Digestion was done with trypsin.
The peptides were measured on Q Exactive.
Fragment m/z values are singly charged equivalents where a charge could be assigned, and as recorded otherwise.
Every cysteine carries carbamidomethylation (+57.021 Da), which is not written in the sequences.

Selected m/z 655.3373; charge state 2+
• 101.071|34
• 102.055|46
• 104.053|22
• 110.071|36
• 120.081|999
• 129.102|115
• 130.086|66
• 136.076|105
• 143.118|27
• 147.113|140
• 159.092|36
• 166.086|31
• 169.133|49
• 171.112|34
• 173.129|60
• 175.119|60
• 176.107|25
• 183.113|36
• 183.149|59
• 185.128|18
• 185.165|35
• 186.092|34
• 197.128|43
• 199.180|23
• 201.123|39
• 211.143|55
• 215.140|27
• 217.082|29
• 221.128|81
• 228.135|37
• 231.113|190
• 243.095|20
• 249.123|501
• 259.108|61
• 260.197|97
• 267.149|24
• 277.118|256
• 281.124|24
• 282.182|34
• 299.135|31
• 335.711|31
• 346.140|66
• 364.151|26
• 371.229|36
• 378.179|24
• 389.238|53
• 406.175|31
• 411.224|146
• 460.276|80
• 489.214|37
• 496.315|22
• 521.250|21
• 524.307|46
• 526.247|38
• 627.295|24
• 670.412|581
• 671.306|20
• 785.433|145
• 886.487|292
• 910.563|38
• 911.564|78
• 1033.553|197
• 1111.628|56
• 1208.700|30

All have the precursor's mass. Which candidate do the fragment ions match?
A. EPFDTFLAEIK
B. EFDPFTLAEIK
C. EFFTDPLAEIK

Answer: C
Matched b and y ions stand at 4 for A, 6 for B and 10 for C.

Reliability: near certain
Assignments: 102.055 a1, 120.081 immonium F, 129.102 y1-H2O, 130.086 y1-NH3, 147.113 y1, 183.149 internal-PL-CO, 185.128 internal-LA, 211.143 internal-PL, 217.082 internal-TD, 249.123 a2, 259.108 b2-H2O, 260.197 y2, 277.118 b2, 282.182 internal-PLA, 335.711 y6(2+), 346.140 internal-FTD-H2O, 364.151 internal-FTD, 371.229 y3-H2O, 389.238 y3, 406.175 b3-H2O, 411.224 internal-PLAE, 460.276 y4, 524.307 internal-PLAEI, 670.412 y6, 785.433 y7, 886.487 y8, 1033.553 y9